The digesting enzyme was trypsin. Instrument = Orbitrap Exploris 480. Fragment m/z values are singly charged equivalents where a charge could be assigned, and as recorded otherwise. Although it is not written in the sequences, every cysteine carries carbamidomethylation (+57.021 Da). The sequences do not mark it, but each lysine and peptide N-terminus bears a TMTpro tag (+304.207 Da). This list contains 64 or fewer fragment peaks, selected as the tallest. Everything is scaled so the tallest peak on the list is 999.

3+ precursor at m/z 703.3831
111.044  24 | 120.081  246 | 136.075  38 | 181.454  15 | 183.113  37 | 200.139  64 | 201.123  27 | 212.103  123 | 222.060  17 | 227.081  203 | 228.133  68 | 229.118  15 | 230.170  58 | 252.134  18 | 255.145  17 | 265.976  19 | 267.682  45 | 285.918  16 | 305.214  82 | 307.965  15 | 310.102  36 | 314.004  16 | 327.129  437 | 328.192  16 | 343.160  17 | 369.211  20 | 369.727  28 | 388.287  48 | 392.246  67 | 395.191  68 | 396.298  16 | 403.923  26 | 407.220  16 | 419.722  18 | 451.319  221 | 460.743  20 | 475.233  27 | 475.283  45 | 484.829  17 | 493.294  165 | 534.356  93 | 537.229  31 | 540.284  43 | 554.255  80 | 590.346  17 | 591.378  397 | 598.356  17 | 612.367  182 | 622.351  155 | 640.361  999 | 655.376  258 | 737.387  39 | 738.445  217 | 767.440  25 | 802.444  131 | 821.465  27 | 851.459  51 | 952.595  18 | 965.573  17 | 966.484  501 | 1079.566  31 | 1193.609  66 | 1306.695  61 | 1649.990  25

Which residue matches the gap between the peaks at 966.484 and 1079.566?
The observed gap, 113.082, agrees with the residue mass of leucine or isoleucine (L/I), 113.084.

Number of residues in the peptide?
Number of residues: 13.

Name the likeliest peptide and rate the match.
STFPNDLNLFGM(ox)K
Posterior probability: 99%

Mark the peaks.
Imm-F	120.081
int. LN-CO	200.139
int. DL-CO	201.123
int. PN	212.103
int. LN	228.133
int. DL	229.118
intact tag	305.214
int. PND	327.129
y3++	328.192
int. NDL	343.160
b1	392.246
y1	451.319
b2-H2O	475.283
b2	493.294
y2-CH4SO	534.356
int. PNDLN	554.255
y3-CH4SO	591.378
y2	598.356
a3	612.367
b3-H2O	622.351
b3	640.361
y3	655.376
y4-CH4SO	738.445
y4	802.444
b5	851.459
y6-CH4SO	965.573
b6	966.484
b7	1079.566
b8	1193.609
b9	1306.695

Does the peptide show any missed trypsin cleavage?
There are none.

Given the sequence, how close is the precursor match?
The m/z should be 703.3829 in theory, so the error is +0.3 ppm.

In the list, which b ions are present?
b1, b2, b3, b5, b6, b7, b8 and b9.